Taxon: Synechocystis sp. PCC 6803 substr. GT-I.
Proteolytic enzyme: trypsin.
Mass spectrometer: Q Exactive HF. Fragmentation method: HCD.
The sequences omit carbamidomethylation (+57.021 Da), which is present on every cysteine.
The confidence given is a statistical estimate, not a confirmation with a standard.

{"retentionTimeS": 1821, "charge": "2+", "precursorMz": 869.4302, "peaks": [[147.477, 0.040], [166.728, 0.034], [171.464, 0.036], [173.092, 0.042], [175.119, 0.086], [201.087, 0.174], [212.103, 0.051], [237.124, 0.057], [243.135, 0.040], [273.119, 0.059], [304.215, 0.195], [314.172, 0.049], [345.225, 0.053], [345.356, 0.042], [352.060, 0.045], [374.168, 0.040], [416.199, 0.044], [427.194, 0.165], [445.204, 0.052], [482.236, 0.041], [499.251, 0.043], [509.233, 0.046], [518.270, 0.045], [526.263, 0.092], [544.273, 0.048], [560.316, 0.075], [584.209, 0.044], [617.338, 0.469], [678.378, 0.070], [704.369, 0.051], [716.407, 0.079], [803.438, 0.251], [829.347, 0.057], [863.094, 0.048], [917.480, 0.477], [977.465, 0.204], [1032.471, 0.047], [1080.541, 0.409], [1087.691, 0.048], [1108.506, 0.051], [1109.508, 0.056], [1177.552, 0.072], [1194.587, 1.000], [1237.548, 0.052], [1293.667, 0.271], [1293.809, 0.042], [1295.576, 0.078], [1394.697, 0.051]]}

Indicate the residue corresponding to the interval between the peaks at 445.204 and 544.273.
The residue mass of valine (V) is 99.068, which matches the gap of 99.069.

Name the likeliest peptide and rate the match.
ATGNTVNYNSVGSGAGIR
Chance of being right: 99%

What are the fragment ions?
173.09: b2, 175.12: y1, 212.10: b3-H2O, 273.12: int(TGN), 345.23: y3, 374.17: int(TGNT), 427.19: b5-H2O, 445.20: b5, 526.26: b6-H2O, 544.27: b6, 560.32: y6, 617.34: y7, 716.41: y8, 803.44: y9, 917.48: y10, 1080.54: y11, 1177.55: y12-NH3, 1194.59: y12, 1293.67: y13, 1394.70: y14

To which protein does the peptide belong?
Phosphate-binding protein (pstS, P73785), residues 53 to 70.

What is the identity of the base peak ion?
m/z 1194.587: y12, the last 12 residues (NYNSVGSGAGIR), charge 1+.

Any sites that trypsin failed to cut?
The peptide contains none.

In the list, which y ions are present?
y1, y3, y6, y7, y8, y9, y10, y11, y12, y13 and y14.